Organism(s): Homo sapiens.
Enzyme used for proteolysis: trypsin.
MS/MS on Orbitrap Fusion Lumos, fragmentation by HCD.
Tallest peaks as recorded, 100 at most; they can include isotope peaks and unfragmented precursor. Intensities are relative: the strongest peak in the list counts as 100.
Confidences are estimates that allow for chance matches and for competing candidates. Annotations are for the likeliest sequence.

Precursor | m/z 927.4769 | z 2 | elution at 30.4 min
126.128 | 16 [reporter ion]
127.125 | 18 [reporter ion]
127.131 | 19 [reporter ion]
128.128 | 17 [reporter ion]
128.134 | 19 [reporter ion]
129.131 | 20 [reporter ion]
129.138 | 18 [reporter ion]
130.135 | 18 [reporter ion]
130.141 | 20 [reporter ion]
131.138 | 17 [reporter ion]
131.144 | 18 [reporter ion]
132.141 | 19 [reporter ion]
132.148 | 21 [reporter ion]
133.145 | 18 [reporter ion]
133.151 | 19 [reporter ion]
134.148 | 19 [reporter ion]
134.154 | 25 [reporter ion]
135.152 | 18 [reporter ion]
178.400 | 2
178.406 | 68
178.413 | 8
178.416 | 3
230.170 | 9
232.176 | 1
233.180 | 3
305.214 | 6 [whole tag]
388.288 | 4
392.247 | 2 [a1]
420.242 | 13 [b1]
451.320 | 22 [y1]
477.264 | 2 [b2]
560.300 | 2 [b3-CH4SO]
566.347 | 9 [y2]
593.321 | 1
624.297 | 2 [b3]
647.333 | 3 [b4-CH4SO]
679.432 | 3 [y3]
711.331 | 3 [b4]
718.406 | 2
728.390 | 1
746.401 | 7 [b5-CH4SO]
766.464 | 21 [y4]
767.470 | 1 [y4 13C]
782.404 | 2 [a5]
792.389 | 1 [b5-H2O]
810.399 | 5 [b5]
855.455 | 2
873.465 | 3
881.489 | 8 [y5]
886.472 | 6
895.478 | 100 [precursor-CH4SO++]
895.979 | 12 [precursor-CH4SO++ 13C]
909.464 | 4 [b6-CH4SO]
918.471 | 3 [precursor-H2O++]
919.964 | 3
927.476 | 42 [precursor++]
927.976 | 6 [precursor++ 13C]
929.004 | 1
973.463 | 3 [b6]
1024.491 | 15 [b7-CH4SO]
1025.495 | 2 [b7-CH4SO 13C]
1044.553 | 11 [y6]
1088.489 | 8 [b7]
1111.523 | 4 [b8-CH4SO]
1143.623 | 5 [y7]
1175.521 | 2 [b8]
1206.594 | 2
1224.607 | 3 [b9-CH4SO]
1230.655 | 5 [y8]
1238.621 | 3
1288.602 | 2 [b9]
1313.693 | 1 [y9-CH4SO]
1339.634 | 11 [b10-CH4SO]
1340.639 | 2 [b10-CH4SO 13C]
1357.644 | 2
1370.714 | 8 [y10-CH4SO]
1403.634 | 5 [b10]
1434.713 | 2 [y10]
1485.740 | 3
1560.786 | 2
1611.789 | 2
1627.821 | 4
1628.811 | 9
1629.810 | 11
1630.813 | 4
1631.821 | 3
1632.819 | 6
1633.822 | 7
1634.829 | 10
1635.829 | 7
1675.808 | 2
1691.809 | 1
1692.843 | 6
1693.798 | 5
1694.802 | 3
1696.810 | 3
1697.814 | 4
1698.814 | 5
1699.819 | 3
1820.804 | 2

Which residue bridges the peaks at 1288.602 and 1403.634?
The gap amounts to 115.032; the matching residue is aspartate (D) at residue mass 115.027.

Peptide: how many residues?
The peptide has 11 residues.

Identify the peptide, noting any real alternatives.
(tmtpro)-DGM(ox)SVYDSLDK(tmtpro), very high

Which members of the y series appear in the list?
y1, y2, y3, y4, y5, y6, y7, y8 and y10.